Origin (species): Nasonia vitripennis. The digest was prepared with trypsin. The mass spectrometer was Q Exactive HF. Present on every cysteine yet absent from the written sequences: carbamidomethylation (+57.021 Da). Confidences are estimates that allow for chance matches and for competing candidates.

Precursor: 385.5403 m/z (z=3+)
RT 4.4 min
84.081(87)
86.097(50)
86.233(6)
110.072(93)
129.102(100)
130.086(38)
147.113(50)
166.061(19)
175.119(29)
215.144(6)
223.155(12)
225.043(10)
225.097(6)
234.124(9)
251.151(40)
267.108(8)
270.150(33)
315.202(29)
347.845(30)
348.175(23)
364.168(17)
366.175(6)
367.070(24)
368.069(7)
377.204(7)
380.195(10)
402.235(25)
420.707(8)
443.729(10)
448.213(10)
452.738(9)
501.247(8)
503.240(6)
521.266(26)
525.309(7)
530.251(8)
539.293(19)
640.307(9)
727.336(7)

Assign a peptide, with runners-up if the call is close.
LHEVHHSPAK (prob. 99%)

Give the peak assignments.
y1 147.113
y3 315.202
y4 402.235
y5 539.293
y5^2 270.150
y8^2 452.738
y9^2 521.266
y9^3 347.845
b2 251.151
b3 380.195
b7^2 420.707
y1-H2O 129.102
y1-NH3 130.086
y8-H2O^2 443.729
a2 223.155
internal-HS 225.097
internal-HE 267.108
internal-HEV 366.175
internal-HEVH 503.240
imm K-NH3 84.081
imm L/I 86.097
imm H 110.072